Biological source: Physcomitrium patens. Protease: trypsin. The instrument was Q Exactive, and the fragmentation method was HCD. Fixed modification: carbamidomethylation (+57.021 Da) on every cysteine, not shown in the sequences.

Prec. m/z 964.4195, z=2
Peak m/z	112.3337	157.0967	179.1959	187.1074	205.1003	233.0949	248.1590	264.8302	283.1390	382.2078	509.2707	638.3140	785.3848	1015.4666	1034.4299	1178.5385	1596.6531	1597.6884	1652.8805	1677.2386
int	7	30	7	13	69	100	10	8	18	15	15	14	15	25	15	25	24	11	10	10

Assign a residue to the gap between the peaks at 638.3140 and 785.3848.
The observed gap, 147.0708, agrees with the residue mass of phenylalanine (F), 147.0684.

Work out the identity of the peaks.
y2 +TK at 248.1590; y4 +NF at 509.2707; y5 +E at 638.3140; y6 +F at 785.3848; y8 +TE at 1015.4666; y9 +Y at 1178.5385; y13 at 1596.6531; b2 +TM at 233.0949; a2 at 205.1003; internal VS at 187.1074

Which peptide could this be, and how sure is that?
#1 TMVSDSEYTEFENFTK, 99%

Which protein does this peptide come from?
Large ribosomal subunit protein uL4 C-terminal domain-containing protein (LOC112276489, A0A2K1IFD8), residues 438 to 453 (other genes whose proteins hold it: 3).